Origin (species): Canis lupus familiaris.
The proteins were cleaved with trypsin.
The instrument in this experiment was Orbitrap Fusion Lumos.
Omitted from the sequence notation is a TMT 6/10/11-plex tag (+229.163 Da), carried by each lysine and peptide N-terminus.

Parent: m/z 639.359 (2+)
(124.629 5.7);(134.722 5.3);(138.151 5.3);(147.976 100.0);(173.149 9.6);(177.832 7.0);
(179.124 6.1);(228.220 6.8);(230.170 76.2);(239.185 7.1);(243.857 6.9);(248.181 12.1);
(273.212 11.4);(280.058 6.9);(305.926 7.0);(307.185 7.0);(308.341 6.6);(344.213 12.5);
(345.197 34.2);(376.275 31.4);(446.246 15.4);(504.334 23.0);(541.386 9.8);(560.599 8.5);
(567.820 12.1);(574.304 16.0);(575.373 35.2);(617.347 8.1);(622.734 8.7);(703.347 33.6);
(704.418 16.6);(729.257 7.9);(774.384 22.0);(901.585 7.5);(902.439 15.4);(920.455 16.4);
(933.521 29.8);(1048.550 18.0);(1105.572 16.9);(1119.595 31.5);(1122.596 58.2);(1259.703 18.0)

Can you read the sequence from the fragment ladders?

The precursor ion (m/z 639.359, charge 2+) has a neutral mass of 1276.703 Da.

y-ion ladder, read starting at the C-terminus, from H2O plus a proton (19.018):
y1 376.275: +357.257 = K(+229.16)
y2 504.334: +128.059 = Q
y3 575.373: +71.039 = A
y4 704.418: +129.045 = E
y6 933.521: +229.103 = maybe Q + T; order not shown
Last y -> MH+ (whole peptide): 344.19 = D with the terminal +229.16

b ions read from the N-terminal end; the starting point is a proton (1.007):
b1 345.197: +344.190 = D with the terminal +229.16
b2 446.246: +101.049 = T
b3 574.304: +128.058 = Q
b4 703.347: +129.043 = E
b5 774.384: +71.037 = A
b6 902.439: +128.055 = Q
From the final b ion to the full peptide (MH+, water subtracted): 357.26 = K(+229.16)

Sequence matched: DTQEAQK (theoretical mass 1276.703 Da).

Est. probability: 99%
What each peak is: 230.170 tag ion; 345.197 b_1; 376.275 y_1; 446.246 b_2; 504.334 y_2; 574.304 b_3; 575.373 y_3; 703.347 b_4; 704.418 y_4; 774.384 b_5; 902.439 b_6; 933.521 y_6